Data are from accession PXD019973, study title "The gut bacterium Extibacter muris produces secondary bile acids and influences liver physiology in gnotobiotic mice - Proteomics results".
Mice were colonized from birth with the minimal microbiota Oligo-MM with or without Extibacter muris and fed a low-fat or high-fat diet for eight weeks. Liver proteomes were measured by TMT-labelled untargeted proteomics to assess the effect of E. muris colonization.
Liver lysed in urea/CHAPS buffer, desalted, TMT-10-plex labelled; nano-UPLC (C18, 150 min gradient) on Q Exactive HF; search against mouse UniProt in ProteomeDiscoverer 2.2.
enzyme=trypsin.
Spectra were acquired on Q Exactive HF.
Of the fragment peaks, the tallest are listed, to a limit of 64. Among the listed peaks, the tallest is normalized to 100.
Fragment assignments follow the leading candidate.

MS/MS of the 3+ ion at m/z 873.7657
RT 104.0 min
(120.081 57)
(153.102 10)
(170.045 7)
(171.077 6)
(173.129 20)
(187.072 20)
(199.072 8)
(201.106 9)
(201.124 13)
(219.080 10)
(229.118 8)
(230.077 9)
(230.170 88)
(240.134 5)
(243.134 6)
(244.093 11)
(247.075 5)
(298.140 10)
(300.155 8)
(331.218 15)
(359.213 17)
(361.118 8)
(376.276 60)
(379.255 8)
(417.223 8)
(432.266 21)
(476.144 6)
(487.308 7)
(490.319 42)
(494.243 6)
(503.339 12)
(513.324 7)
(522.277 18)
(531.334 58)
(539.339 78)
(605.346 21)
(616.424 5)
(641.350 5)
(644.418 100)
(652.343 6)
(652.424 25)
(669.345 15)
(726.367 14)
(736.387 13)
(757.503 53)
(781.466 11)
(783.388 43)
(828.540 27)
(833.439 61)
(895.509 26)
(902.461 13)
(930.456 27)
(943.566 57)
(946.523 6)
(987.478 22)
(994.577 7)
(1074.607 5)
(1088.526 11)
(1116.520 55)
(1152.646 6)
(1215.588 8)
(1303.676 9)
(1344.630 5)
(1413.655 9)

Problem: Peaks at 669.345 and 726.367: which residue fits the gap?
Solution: Here the gap is 57.022, a match for glycine (G) with its residue mass of 57.021.

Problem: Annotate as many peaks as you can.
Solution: 376.276 [y(1) +K(tmt)]; 490.319 [y(2) +N]; 605.346 [y(3) +D]; 736.387 [y(4) +M]; 833.439 [y(5) +P]; 417.223 [y(5)++]; 946.523 [y(6) +L]; 359.213 [b(1) +(tmt)-E]; 522.277 [b(2) +Y]; 669.345 [b(3) +F]; 726.367 [b(4) +G]; 783.388 [b(5) +G]; 930.456 [b(6) +F]; 987.478 [b(7) +G]; 1116.520 [b(8) +E]; 1215.588 [b(9) +V]; 1344.630 [b(10) +E]; 1413.655 [b(11)-H2O]; 331.218 [a(1)]; 641.350 [a(3)]; 902.461 [a(6)]; 1088.526 [a(8)]; 361.118 [internal MDN]; 120.081 [imm. F]; 230.170 [cleaved tag]

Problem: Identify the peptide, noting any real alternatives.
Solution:
1. (tmt)-EYFGGFGEVESIELPMDNK(tmt), 90%

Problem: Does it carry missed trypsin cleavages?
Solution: No missed sites.

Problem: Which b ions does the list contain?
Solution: b1, b2, b3, b4, b5, b6, b7, b8, b9 and b10.

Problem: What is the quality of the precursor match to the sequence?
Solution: m/z calculated: 873.7733. Resulting error: -8.7 ppm.

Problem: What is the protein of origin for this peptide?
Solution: Heterogeneous nuclear ribonucleoprotein D0 (Hnrnpd, Q60668), residues 200 to 218.